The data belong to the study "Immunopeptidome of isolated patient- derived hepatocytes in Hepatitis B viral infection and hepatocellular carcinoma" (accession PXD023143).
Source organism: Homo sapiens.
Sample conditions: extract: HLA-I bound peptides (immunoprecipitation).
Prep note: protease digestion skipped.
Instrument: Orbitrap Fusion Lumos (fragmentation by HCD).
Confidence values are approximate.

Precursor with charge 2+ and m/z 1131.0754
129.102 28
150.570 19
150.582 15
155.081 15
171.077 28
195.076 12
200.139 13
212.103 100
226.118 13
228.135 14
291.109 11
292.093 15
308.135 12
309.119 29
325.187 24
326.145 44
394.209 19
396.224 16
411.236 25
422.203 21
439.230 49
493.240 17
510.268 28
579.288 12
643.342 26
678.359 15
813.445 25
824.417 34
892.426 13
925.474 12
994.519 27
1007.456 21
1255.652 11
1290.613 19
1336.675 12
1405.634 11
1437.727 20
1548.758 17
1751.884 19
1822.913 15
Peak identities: 195.076 (b2-NH3); 200.139 (internal NI-CO); 212.103 (b2); 228.135 (internal NI); 308.135 (b3-H2O); 309.119 (b3-NH3); 325.187 (internal PNI); 326.145 (b3); 396.224 (internal PNIA); 411.236 (a4); 422.203 (b4-NH3); 439.230 (b4); 493.240 (b5-NH3); 510.268 (b5); 579.288 (b6-H2O); 678.359 (b7-H2O); 824.417 (b8); 925.474 (b9); 994.519 (y9); 1336.675 (y12); 1437.727 (b14); 1548.758 (y14-NH3); 1751.884 (y16); 1822.913 (y17)
Putative IDs:
1. NPNIASVQTNEVGLKQADTVY 90%
Molecular formula: C97H157N27O35
Monoisotopic mass: 2260.1335 Da
Error: +1.2 ppm
Cleavages seen: 8 of 20
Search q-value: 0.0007
Protein: Carbamoyl-phosphate synthase [ammonia], mitochondrial (CPS1, P31327)
Position in protein: 463-483
Order not fixed by the main ion series: N1-P2, S6-Q8, N10-V12, G13-L14, K15-Y21